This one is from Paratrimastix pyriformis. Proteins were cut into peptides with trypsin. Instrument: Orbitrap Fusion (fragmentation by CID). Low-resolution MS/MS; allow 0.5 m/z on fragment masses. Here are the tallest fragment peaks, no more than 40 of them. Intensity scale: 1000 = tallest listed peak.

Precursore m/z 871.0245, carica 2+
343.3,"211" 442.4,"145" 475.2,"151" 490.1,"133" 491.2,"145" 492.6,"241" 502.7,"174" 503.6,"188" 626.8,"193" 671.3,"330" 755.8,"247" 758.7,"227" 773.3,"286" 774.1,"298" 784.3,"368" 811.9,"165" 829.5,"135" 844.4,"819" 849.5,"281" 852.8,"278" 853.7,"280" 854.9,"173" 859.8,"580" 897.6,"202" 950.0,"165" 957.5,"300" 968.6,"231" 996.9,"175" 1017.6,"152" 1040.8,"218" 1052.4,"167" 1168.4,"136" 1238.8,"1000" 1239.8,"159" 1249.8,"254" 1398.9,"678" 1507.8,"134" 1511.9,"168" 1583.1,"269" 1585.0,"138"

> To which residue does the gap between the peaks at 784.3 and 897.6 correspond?
The peaks are 113.3 apart, matching leucine or isoleucine (L/I) with residue mass 113.1.

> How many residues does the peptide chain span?
Peptide length = 14 residues.

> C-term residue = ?
That is arginine (R).

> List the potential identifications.
* [TMT6plex]-LC[Carbamidomethyl]PALLAPLAAVFR: 0.99

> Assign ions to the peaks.
- 773.3: y7
- 844.4: y8 +A
- 957.5: y9 +L
- 1238.8: y12 +PAL
- 1398.9: y13 +C[Carbamidomethyl]
- 343.3: b1 +[TMT6plex]-L
- 671.3: b4 +C[Carbamidomethyl]PA
- 784.3: b5 +L
- 897.6: b6 +L
- 968.6: b7 +A
- 1249.8: b10 +PLA
- 475.2: a2 or y4-NH3
- 1239.8: y12 13C

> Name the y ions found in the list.
y7, y8, y9, y12 and y13.